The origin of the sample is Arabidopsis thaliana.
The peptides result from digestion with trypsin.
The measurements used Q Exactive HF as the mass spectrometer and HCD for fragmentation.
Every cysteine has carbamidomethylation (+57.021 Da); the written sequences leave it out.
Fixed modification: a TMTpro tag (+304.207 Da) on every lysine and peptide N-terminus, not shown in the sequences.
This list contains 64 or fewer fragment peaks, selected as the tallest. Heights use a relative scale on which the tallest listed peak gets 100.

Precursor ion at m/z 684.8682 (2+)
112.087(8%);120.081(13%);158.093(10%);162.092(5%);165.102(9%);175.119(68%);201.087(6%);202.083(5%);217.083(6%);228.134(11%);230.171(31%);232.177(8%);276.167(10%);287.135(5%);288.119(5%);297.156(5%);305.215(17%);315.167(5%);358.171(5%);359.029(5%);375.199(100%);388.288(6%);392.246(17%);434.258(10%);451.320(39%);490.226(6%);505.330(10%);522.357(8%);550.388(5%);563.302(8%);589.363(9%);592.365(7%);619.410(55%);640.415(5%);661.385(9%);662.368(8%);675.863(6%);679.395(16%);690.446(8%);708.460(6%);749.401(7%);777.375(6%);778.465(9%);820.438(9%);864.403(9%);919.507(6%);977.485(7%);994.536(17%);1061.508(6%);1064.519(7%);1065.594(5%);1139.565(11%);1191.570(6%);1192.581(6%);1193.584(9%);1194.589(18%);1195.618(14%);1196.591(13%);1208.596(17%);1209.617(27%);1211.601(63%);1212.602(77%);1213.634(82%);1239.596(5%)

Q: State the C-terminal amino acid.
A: Arginine (R).

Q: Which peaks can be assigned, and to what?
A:
- y1 +R, 175.119
- y3 +AE, 375.199
- y4 +D, 490.226
- y7 +SVT, 777.375
- y8 +S, 864.403
- y9 +I, 977.485
- b1 +S, 392.246
- b2 +I, 505.330
- b3 +S, 592.365
- b4 +S, 679.395
- b5 +V, 778.465
- b7 +TD, 994.536
- y1-NH3, 158.093
- y2-NH3, 287.135
- y3-NH3, 358.171
- b4-H2O, 661.385
- prec-H2O(2+), 675.863
- internal TDA, 288.119
- imm(R-NH3), 112.087
- whole tag, 305.215

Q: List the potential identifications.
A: SISSVTDAER
Probability: 0.99
Not ruled out: n/a

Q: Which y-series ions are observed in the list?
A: y1, y3, y4, y7, y8 and y9.

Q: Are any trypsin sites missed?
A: Missed sites: 0.